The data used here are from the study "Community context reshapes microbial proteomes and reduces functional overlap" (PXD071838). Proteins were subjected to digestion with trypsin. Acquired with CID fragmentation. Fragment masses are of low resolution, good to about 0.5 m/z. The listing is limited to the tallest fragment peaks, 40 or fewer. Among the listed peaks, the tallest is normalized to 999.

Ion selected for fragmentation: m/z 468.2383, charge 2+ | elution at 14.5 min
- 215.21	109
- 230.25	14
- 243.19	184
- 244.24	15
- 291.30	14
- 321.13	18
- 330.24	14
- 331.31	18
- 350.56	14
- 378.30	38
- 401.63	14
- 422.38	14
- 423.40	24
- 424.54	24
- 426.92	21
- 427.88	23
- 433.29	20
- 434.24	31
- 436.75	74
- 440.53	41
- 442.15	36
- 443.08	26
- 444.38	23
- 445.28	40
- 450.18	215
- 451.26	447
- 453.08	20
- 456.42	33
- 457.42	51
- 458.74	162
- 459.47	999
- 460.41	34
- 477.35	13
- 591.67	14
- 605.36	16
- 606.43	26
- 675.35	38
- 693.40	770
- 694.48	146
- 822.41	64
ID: IESEVSGSK
Chance of being right: 99%
Mods: none
Theoretical neutral mass: 934.4607 Da
Share of listed intensity explained: 61%
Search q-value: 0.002
Species: Butyrivibrio fibrisolvens
Precursor neutral mass: 934.462 Da
Order not shown by the fragments: E4-V5, S6-K9
Fragment matches: 215.21 [a2]; 243.19 [b2]; 330.24 [b3]; 378.30 [y4]; 459.47 [prec-H2O++]; 606.43 [y6]; 675.35 [y7-H2O]; 693.40 [y7]; 694.48 [y7 isotope]; 822.41 [y8]